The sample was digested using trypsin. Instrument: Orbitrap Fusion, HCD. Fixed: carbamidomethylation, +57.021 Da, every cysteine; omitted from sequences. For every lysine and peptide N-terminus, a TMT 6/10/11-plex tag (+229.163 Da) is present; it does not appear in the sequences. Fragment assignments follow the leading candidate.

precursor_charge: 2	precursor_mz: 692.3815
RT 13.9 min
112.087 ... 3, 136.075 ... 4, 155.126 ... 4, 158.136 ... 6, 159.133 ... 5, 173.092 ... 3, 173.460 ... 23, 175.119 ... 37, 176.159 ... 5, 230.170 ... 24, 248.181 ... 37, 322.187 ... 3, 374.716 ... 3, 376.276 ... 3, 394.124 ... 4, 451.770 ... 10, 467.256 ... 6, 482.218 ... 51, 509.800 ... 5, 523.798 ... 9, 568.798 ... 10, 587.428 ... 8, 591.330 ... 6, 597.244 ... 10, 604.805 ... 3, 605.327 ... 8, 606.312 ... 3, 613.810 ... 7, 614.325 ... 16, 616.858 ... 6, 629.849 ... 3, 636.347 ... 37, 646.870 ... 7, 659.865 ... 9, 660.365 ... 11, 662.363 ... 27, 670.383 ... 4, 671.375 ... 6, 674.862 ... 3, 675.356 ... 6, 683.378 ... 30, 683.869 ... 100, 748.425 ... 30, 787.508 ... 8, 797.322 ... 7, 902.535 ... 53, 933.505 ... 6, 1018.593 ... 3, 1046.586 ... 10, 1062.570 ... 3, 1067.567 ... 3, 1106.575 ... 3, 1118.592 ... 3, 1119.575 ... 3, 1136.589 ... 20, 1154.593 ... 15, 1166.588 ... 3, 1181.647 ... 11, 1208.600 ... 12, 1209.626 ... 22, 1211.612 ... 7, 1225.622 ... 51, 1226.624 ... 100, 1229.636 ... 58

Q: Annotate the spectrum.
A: 175.119 (y1) | 322.187 (y2) | 482.218 (y3) | 597.244 (y4) | 797.322 (y6) | 587.428 (b1) | 787.508 (b3) | 902.535 (b4) | 451.770 (b4^2) | 1062.570 (b5) | 1209.626 (b6) | 683.869 (p-NH3^2) | 112.087 (Imm-R-NH3) | 230.170 (tag ion)

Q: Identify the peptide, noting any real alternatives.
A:
* KAEDCFR (strong)